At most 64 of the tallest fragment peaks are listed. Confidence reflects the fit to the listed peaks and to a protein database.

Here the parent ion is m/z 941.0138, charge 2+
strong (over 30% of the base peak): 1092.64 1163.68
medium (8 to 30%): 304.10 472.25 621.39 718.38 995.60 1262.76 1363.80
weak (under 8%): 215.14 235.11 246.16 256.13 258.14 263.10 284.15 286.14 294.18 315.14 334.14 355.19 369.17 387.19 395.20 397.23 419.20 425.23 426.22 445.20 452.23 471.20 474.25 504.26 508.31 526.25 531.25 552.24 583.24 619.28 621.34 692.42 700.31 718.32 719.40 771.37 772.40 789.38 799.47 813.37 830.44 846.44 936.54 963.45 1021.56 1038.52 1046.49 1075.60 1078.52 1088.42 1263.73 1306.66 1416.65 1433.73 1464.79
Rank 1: MGDLTTVAPPVTLLPEAR (0.99)
Modified residues: none
Formula: C83H141N21O26S
Monoisotopic mass: 1880.0077 Da
Precursor error: +2.8 ppm
Bond coverage: 9 of 17
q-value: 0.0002
Observed mass: 1880.013 Da
Marked peaks: 246.16 = y2; 472.25 = y4; 799.47 = y7; 995.60 = y9; 1092.64 = y10; 1163.68 = y11; 1262.76 = y12; 1363.80 = y13; 304.10 = b3; 619.28 = b6; 789.38 = b8; 1075.60 = y10-NH3; 771.37 = b8-H2O; 286.14 = int. GDL; 387.19 = int. GDLT

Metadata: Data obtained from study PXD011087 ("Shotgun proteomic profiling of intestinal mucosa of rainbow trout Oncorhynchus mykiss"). Sample species: Oncorhynchus mykiss. Peptides were generated by digestion with trypsin. Acquisition instrument: TripleTOF 5600.